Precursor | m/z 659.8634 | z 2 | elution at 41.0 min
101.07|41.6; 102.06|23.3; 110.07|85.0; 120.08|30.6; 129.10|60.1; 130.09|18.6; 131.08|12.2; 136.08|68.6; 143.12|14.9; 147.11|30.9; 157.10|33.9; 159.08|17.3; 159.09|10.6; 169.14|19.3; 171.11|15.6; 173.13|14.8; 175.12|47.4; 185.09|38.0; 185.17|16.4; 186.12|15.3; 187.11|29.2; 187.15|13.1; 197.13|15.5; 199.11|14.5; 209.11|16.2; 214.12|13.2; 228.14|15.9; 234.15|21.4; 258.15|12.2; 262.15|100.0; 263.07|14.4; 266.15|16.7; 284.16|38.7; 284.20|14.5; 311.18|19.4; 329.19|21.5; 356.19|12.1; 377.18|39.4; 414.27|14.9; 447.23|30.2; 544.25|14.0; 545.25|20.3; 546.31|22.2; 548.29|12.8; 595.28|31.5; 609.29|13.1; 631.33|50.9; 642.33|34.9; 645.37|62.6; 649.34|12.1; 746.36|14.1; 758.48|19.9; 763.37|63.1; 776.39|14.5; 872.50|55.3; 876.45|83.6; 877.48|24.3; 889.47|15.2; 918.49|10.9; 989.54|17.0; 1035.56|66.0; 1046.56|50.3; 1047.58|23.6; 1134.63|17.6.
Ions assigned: y1 +R at 175.12, y2 +S at 262.15, y4 +AN at 447.23, y5 +V at 546.31, y6 +V at 645.37, y9 +YNI at 1035.56, y10 +V at 1134.63, b2 +SP at 185.09, b3 +V at 284.16, b8 at 872.50, b3-H2O at 266.15, b5-NH3 at 544.25, a2 at 157.10, imm. Y at 136.08
Sequences that fit:
* SPVYNIVVANSR (firm)
Mods: none; Elemental formula: C58H95N17O18; Theoretical neutral mass: 1317.7041 Da; Backbone bonds with an ion: 7 of 11; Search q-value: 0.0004; Source protein: Small ribosomal subunit protein bS16m (MRPS16, Q02608); Cleavage: one end was not made by the enzyme; Order taken from the database: S1-P2, Y4-I6, A9-N10

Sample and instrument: The sample is from Saccharomyces cerevisiae. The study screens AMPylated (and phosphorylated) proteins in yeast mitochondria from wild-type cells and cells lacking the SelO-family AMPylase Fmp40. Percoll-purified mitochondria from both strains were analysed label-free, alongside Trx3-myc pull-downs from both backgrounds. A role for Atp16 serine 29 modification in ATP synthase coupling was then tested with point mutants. Protease for the digest: trypsin. Dissociation method: HCD.